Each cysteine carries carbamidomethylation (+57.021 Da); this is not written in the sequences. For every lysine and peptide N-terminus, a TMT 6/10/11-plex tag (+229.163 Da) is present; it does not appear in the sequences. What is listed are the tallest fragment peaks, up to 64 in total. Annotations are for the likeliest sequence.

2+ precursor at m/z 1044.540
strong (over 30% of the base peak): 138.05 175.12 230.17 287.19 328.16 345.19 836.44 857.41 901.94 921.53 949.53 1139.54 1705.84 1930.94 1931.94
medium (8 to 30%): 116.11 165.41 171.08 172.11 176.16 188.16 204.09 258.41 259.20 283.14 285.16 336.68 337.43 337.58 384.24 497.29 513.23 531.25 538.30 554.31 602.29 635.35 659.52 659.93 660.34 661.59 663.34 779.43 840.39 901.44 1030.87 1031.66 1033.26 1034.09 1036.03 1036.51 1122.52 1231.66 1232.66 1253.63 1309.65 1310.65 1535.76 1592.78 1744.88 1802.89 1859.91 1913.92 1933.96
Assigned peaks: 175.12: y1 | 345.19: y3 | 531.25: y5 | 602.29: y6 | 857.41: y9 | 1139.54: y12 | 1309.65: y14 | 901.44: y19^2+ | 287.19: b1 | 384.24: b2 | 497.29: b3 | 554.31: b4 | 779.43: b6 | 836.44: b7 | 949.53: b8 | 1231.66: b11 | 328.16: y3-NH3 | 840.39: y9-NH3 | 1122.52: y12-NH3 | 259.20: a1 | 921.53: a8 | 1036.03: parent-NH3^2+ | 171.08: int P[Oxidation]G | 283.14: int GPQ | 513.23: int PGTAGE | 230.17: intact tag | 1232.66: b11 13C | 1310.65: y14 13C
Candidate sequences: {"GPP[Oxidation]GPQGLPGQPGTAGEP[Oxidation]GR": "fair, 75%", "something unlisted": "speculative, 25%"}
Neutral mass: 2087.065 Da

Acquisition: Origin (species): Mus musculus. Sample conditions: material: primary lung fibroblasts; tmt channels: control, hypoosmotic, hyperosmotic, low temperature, high temperature (duplicates) mixed in one run. Proteins were subjected to digestion with trypsin. The measurements used Q Exactive as the mass spectrometer and HCD for fragmentation.